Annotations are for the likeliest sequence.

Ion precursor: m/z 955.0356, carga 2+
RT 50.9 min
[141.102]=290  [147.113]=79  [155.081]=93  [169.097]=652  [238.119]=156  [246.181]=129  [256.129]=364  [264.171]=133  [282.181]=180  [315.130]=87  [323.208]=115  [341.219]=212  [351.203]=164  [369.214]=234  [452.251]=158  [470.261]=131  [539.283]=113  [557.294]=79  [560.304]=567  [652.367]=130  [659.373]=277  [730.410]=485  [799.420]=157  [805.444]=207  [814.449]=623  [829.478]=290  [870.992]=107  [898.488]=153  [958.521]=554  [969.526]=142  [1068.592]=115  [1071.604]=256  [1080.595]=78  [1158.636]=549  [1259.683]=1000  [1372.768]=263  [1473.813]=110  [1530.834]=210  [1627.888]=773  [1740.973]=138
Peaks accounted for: 1259.683 y12+, 1627.888 y16+, 169.097 b2+, 814.449 y16++, 560.304 y5+, 958.521 y9+, 1158.636 y11+, 730.410 y7+, 256.129 int(PGT), 141.102 a2+, 829.478 y8+, 659.373 y6+, 1372.768 y13+, 1071.604 y10+, 369.214 int(LPGT), 1530.834 y15+, 805.444 y16-H2O++, 282.181 b3+, 238.119 int(PGT-H2O), 1740.973 y17+, 264.171 b3-H2O+, 470.261 int(PGTIT), 246.181 y2+, 1473.813 y14+, 870.992 y17++, 155.081 int(PG), 315.130 int(GQE), 147.113 y1+, 557.294 int(PGTITS), 1080.595 b11+
First choice: APLPGTITSIEVAVGQEVK, 0.99
Mods: none
Calculated mass: 1908.0568 Da
Mass error: -0.1 ppm
Intensity explained: 86%
Observed mass: 1908.057 Da

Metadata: Sample from Prevotella intermedia ATCC 25611 = DSM 20706. Proteins were digested with trypsin. Which instrument? Orbitrap Fusion Lumos.